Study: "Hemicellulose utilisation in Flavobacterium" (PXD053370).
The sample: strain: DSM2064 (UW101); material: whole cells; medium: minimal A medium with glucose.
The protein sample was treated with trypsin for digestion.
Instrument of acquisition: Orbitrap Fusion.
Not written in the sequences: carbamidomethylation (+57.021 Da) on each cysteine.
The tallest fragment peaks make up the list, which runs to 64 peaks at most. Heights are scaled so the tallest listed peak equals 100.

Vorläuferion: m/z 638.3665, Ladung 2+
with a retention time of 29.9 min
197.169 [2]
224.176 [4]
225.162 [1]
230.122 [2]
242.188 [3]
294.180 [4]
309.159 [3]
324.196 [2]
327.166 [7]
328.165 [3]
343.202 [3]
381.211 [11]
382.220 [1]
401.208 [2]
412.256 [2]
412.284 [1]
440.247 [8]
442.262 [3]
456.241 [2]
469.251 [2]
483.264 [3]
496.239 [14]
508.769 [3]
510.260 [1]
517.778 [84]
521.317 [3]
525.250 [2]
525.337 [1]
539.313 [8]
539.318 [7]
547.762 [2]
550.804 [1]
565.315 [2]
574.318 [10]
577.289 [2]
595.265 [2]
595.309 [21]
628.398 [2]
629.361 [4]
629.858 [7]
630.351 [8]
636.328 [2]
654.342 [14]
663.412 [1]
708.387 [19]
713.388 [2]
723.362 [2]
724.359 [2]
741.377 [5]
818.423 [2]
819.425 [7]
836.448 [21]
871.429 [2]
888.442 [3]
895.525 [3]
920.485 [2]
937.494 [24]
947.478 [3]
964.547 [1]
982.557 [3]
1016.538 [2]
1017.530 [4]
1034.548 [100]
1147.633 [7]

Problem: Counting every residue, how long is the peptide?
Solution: 11 residues long.

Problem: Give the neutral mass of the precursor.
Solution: The neutral mass is 1274.718 Da, from (m/z − 1.00728) × 2.

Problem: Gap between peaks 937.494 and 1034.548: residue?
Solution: With a residue mass of 97.053, proline (P) matches the gap of 97.054.

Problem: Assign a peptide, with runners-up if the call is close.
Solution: KLPTQLVDSFK
Est. probability: 99%

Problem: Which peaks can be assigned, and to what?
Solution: 1034.55 is y9, 517.78 is y9^2, 937.49 is y8, 595.31 is y5, 836.45 is y7, 708.39 is y6, 496.24 is y4, 654.34 is int. PTQLVD, 381.21 is y3, 574.32 is y10^2, 440.25 is int. LPTQ, 629.86 is p-NH3^2, 1147.63 is y10, 539.32 is int. PTQLV, 327.17 is int. PTQ, 819.43 is y7-NH3, 224.18 is b2-H2O, 1017.53 is y9-NH3, 629.36 is p-H2O^2, 294.18 is y2, 442.26 is int. TQLV, 242.19 is b2, 508.77 is y9-H2O^2, 982.56 is b9, 483.26 is b9-NH3^2, 895.53 is b8, 1016.54 is y9-H2O, 565.32 is b10^2, 456.24 is int. QLVD, 577.29 is y5-H2O, 469.25 is y8^2, 225.16 is b2-NH3, 964.55 is b9-H2O, 663.41 is b6-H2O

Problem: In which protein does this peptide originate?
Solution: GTPase HflX (hflX, A0A444W2U2, Flavobacterium anhuiense), residues 259 to 269.

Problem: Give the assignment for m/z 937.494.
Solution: The peak at m/z 937.494 is y8: the last 8 residues (TQLVDSFK), charge 1+.

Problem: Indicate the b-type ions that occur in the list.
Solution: b2, b8, b9 and b10.